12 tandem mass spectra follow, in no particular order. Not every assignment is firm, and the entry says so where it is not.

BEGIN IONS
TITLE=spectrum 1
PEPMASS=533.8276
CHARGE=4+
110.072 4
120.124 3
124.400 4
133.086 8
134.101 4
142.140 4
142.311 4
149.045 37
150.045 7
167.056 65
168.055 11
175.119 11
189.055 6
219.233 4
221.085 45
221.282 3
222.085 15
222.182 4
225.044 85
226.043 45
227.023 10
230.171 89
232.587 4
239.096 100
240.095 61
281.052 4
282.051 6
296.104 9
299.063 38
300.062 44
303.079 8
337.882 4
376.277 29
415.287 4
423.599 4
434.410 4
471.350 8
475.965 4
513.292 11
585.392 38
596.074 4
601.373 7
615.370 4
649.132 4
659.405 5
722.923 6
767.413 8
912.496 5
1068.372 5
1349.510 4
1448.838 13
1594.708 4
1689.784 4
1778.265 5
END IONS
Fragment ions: -
Rank 1: no confident match

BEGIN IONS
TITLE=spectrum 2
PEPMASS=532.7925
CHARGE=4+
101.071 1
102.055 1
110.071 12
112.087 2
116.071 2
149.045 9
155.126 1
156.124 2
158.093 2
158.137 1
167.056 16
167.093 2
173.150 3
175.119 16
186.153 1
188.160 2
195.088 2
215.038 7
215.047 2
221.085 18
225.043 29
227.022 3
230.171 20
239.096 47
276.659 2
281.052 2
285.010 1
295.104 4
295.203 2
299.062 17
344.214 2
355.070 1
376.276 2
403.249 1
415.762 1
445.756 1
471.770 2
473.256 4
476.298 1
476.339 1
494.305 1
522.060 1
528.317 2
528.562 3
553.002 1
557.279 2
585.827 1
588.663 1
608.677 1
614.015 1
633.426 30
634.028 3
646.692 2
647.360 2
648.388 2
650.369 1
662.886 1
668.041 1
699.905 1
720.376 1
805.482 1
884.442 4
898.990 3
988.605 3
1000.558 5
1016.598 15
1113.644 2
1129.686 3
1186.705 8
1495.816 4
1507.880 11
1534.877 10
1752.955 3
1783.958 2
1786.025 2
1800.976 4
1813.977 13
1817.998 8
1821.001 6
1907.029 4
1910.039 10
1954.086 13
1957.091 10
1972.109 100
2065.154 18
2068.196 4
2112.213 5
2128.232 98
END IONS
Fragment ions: -
Rank 1: no reliable match

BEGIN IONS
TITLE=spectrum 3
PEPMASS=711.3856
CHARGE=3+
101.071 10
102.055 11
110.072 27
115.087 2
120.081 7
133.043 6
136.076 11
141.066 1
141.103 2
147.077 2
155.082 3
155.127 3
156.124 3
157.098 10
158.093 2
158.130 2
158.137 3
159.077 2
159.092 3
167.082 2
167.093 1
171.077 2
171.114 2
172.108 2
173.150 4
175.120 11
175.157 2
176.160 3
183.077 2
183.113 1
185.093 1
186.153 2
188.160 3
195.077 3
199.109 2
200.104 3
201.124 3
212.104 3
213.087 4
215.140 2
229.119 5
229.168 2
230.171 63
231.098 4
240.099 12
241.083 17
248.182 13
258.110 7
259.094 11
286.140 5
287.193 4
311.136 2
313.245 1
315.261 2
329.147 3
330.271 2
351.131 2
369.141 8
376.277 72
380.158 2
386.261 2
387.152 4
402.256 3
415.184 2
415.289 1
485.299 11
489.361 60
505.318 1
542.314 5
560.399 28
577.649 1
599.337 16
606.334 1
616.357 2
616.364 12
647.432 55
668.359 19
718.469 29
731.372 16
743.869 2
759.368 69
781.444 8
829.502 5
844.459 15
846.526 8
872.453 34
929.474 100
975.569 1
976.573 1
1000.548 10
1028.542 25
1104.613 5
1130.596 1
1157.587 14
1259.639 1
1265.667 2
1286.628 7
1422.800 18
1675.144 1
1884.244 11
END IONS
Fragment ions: -
Rank 1: none found

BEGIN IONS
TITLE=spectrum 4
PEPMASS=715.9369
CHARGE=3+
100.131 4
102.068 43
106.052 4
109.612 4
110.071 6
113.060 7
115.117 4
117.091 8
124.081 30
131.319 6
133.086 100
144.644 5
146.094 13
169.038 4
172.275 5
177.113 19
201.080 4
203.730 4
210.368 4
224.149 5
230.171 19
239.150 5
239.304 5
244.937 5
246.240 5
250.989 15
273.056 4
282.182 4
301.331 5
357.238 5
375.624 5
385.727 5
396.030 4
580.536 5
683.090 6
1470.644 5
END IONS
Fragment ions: -
Rank 1: unassigned

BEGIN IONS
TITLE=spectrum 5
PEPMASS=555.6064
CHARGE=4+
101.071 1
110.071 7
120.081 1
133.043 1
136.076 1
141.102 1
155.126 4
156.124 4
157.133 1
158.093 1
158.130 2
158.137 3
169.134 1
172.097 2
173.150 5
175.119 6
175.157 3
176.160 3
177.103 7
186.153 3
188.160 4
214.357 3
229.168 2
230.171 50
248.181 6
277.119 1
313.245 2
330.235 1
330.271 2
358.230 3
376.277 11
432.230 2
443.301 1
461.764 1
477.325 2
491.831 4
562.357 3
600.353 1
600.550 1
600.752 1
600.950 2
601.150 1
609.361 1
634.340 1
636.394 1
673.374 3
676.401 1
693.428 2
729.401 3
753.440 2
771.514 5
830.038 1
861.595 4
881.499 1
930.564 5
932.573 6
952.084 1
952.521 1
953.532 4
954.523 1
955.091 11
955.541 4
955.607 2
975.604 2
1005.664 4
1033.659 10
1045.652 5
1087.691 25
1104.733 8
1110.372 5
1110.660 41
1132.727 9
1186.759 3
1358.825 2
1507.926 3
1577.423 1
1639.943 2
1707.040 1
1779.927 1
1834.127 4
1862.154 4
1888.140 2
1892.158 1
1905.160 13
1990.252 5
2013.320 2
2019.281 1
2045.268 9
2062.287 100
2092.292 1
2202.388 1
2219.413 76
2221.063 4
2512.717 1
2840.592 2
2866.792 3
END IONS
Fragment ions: -
Rank 1: no confident match

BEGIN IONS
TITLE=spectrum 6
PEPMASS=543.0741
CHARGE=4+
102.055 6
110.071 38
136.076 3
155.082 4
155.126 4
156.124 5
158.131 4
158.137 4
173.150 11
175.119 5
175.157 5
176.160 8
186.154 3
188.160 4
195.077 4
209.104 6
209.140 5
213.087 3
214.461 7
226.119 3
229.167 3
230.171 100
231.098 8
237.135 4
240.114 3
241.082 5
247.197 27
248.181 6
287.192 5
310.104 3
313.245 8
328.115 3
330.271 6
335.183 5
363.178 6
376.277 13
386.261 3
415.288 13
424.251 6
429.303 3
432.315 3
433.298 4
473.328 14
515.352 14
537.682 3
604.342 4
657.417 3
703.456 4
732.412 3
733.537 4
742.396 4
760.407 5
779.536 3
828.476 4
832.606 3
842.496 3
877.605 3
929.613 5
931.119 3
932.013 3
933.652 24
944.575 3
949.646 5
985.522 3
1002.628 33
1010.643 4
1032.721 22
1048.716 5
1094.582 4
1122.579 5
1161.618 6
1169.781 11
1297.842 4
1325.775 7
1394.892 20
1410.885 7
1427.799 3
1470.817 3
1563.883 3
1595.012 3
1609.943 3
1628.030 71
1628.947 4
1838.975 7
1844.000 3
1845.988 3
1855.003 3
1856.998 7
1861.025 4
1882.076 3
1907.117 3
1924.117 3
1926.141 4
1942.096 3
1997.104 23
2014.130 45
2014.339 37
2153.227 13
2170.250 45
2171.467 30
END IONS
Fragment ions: -
Rank 1: not identified

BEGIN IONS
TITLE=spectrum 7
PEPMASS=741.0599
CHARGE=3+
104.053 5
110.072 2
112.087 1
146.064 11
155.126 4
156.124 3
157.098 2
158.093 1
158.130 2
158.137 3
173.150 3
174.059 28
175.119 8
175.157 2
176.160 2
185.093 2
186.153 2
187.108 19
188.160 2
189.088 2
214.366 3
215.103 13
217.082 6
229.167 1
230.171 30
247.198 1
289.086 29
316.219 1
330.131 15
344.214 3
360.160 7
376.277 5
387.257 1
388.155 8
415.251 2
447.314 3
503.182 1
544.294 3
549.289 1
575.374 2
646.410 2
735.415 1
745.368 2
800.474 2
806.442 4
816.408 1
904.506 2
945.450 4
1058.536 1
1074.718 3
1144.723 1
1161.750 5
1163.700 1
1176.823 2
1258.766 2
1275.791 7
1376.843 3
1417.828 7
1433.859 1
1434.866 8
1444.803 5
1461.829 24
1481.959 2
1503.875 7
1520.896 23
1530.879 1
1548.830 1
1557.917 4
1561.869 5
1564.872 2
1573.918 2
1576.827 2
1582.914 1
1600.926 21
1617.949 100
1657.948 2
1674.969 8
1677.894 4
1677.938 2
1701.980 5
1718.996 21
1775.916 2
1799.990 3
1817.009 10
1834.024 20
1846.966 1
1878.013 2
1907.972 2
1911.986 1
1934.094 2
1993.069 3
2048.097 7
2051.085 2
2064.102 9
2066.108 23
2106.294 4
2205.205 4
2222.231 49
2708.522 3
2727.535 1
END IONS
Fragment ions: -
Rank 1: no peptide assigned

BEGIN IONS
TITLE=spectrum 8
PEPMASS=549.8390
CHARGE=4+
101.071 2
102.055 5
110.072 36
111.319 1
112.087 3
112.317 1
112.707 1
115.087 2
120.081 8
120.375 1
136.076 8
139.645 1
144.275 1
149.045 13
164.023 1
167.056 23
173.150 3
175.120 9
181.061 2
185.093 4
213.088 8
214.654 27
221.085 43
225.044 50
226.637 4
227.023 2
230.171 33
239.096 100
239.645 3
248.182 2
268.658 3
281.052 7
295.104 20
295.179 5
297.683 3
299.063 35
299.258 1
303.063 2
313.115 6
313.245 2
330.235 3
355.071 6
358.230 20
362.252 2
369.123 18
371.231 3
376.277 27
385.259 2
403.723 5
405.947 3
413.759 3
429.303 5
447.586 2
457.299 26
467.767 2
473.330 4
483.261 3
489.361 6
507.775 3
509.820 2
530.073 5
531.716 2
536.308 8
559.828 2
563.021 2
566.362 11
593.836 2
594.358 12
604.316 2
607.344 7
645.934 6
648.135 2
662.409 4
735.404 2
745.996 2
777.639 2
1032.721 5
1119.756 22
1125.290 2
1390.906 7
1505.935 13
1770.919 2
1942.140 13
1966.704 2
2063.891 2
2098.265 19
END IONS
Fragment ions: -
Rank 1: unidentified

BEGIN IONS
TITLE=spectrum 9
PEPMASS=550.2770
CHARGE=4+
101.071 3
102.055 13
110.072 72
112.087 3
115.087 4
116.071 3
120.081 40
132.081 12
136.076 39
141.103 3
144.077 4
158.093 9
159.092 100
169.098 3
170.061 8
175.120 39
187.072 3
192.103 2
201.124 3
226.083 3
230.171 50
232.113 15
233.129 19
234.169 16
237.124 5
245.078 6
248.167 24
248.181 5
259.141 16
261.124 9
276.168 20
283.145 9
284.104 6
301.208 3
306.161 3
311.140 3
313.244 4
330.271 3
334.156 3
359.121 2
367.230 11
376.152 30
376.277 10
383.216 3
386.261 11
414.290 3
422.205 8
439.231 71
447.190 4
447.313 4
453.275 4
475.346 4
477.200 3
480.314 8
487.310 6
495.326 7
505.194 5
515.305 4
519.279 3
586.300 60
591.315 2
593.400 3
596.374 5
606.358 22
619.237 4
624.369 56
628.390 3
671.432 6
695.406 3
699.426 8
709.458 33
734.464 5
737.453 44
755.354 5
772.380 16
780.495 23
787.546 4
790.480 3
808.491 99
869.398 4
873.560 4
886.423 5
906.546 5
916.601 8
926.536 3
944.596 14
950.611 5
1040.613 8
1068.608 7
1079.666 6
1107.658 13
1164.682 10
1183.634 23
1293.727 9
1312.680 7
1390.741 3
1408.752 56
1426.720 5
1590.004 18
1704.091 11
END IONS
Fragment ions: -
Rank 1: no confident match

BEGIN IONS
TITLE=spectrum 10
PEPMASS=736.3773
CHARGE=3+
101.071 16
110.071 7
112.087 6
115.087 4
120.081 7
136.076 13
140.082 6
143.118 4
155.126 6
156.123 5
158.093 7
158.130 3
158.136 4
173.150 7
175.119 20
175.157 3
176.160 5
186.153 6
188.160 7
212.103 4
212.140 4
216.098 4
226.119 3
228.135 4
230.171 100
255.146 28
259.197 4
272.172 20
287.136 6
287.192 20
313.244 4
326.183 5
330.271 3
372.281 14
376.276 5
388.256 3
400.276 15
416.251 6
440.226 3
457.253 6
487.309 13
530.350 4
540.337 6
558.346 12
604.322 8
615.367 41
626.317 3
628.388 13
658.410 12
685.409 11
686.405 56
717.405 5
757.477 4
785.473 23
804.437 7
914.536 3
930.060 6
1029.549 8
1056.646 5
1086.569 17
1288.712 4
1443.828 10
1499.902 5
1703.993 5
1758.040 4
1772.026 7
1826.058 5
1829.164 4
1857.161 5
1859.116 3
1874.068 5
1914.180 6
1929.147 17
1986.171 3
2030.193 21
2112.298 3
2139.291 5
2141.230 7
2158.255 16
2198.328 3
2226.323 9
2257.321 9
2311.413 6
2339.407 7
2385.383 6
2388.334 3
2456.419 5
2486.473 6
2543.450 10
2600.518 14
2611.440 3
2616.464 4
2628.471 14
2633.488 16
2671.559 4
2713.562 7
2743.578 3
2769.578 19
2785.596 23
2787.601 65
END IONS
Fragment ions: -
Rank 1: none found

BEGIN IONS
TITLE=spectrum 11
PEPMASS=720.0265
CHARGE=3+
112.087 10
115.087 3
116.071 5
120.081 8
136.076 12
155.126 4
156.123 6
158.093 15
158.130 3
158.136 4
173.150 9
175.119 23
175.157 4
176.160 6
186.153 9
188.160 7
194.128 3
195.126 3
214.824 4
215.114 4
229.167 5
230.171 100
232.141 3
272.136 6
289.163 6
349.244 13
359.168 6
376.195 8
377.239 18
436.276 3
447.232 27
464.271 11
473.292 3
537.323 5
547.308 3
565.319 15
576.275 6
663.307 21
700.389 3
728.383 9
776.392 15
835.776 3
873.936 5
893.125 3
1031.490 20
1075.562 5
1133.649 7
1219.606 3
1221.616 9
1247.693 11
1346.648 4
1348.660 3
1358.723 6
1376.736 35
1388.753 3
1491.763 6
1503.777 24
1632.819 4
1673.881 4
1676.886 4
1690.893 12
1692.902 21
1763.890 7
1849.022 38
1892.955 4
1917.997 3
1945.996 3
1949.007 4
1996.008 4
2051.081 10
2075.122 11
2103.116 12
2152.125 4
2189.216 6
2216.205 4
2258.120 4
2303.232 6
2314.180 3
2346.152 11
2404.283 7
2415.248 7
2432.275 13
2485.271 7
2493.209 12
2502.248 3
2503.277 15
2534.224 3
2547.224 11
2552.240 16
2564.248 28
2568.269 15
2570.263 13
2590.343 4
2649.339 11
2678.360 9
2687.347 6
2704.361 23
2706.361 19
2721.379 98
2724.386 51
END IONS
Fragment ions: -
Rank 1: unidentified

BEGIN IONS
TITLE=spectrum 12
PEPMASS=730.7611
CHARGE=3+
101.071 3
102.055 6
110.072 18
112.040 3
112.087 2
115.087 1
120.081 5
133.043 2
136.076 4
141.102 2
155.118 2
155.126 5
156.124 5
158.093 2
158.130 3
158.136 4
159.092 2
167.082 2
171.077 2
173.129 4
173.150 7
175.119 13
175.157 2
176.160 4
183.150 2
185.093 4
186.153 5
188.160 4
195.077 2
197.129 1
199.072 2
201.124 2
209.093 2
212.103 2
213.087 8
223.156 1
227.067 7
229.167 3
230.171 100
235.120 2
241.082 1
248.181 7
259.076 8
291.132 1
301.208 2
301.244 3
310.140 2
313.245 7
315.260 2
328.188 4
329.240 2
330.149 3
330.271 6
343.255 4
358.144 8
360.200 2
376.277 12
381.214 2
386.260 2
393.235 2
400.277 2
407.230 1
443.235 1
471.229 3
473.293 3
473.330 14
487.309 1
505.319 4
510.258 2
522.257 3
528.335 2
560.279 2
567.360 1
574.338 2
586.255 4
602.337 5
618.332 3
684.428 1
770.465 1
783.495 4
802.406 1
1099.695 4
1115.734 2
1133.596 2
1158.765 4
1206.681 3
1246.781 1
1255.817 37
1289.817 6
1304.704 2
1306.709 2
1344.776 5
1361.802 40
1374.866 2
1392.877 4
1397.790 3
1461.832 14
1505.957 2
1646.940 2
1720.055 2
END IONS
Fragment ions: -
Rank 1: no reliable match

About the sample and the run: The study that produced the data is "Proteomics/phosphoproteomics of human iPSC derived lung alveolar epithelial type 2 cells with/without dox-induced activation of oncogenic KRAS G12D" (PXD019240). Sample organism: Homo sapiens. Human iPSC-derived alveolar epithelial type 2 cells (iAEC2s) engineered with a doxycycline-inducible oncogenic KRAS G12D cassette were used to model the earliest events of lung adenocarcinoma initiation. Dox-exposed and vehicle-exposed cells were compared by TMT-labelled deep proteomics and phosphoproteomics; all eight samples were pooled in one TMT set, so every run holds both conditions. The digesting enzyme was trypsin. Instrument used: Q Exactive HF-X. Multiply charged fragments may be listed at their singly charged m/z, since the data were charge-deconvoluted.